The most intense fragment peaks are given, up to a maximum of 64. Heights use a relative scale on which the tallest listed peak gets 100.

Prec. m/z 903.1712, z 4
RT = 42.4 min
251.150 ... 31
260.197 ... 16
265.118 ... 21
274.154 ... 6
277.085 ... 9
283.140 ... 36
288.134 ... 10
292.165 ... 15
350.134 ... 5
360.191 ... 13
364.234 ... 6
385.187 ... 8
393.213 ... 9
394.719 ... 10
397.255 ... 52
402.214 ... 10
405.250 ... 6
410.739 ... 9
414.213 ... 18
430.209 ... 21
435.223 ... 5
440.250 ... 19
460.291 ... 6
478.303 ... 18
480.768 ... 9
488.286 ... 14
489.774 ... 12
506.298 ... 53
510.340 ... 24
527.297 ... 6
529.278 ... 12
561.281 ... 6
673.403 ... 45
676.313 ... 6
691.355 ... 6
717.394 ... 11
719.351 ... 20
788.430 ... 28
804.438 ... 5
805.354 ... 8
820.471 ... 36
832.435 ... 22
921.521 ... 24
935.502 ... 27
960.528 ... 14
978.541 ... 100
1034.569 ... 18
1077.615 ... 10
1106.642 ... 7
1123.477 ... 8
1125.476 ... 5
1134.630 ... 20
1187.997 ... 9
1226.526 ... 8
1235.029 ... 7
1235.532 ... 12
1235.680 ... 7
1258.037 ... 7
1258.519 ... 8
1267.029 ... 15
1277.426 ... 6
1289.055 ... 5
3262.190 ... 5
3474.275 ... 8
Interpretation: KYTIPNAFVM(+15.99)EYEEHM(+15.99)DDETGVGTFYLHIK
Chance of being right: 99%
Other candidates: none found
Chemical formula: C163H237N37O52S2 | Theoretical neutral mass: 3608.6480 Da | Explained intensity: 79% | Bond coverage: 18 of 29 | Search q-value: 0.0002 | Neutral mass: 3608.656 Da
Labelled peaks:
251.150 ... 31 = internal LH
260.197 ... 16 = y2
265.118 ... 21 = internal YT
274.154 ... 6 = b2-H2O
277.085 ... 9 = internal M(+15.99)E
283.140 ... 36 = internal PNA
288.134 ... 10 = ?
292.165 ... 15 = b2
350.134 ... 5 = ?
360.191 ... 13 = ?
364.234 ... 6 = internal LHI
385.187 ... 8 = ?
393.213 ... 9 = b3
394.719 ... 10 = b7^2
397.255 ... 52 = y3
402.214 ... 10 = ?
405.250 ... 6 = ?
410.739 ... 9 = y6^2
414.213 ... 18 = internal YLH
430.209 ... 21 = internal PNAF
435.223 ... 5 = ?
440.250 ... 19 = ?
460.291 ... 6 = ?
478.303 ... 18 = a4
480.768 ... 9 = y8-H2O^2
488.286 ... 14 = b4-H2O
489.774 ... 12 = y8^2
506.298 ... 53 = b4
510.340 ... 24 = y4
527.297 ... 6 = internal YLHI
529.278 ... 12 = internal PNAFV
561.281 ... 6 = internal FYLH
673.403 ... 45 = y5
676.313 ... 6 = internal PNAFVM(+15.99)
691.355 ... 6 = ?
717.394 ... 11 = b6
719.351 ... 20 = ?
788.430 ... 28 = b7
804.438 ... 5 = ?
805.354 ... 8 = ?
820.471 ... 36 = y6
832.435 ... 22 = ?
921.521 ... 24 = y7
935.502 ... 27 = b8
960.528 ... 14 = y8-H2O
978.541 ... 100 = y8
1034.569 ... 18 = b9
1077.615 ... 10 = y9
1106.642 ... 7 = ?
1123.477 ... 8 = b18^2
1125.476 ... 5 = ?
1134.630 ... 20 = y10
1187.997 ... 9 = b19^2
1226.526 ... 8 = ?
1235.029 ... 7 = ?
1235.532 ... 12 = ?
1235.680 ... 7 = y11
1258.037 ... 7 = ?
1258.519 ... 8 = b21-NH3^2
1267.029 ... 15 = b21^2
1277.426 ... 6 = ?
1289.055 ... 5 = ?
3262.190 ... 5 = ?
3474.275 ... 8 = ?

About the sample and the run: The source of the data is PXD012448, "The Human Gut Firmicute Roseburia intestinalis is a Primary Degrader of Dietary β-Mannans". The sample was prepared from Roseburia intestinalis L1-82. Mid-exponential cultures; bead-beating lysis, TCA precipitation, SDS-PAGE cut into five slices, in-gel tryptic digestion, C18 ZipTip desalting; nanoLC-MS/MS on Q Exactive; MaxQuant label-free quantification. Conditions of this sample: strain: L1-82; genome: PRJNA30005; medium: YCFA with 0.5% acetylated galactoglucomannan; time: mid-exponential phase. Proteolysis: trypsin. Instrument and fragmentation method: Q Exactive, HCD.